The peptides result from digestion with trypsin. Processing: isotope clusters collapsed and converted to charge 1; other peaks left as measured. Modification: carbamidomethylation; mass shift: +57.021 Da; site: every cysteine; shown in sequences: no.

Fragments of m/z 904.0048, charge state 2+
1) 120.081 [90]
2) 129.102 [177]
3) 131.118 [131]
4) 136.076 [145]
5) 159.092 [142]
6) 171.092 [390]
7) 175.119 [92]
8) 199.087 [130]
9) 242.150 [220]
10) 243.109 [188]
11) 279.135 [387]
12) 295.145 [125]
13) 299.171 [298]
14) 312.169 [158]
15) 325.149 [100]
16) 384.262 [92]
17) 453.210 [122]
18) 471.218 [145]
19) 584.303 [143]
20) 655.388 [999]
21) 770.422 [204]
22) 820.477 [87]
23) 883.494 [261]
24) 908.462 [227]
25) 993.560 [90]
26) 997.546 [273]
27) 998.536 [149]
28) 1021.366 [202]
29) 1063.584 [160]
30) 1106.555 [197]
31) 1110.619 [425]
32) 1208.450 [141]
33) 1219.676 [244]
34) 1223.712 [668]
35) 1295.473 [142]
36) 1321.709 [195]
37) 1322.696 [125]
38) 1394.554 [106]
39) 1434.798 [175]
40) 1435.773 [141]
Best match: EVNQILLNIDPQLAAR
P(correct): 0.99
Calculated monoisotopic mass: 1805.9999 Da | Mass error: -2.7 ppm | Share of listed intensity explained: 45% | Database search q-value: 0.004 | Neutral mass: 1805.995 Da | Residues whose order the peaks leave open: E1-Q4, P11-A15
Peak assignments:
175.12	y1+
242.15	int QI
243.11	int NQ
325.15	b3-H2O+
453.21	b4-H2O+
471.22	b4+
584.30	b5+
655.39	y6+
770.42	y7+
883.49	y8+
997.55	y9+
1110.62	y10+
1223.71	y11+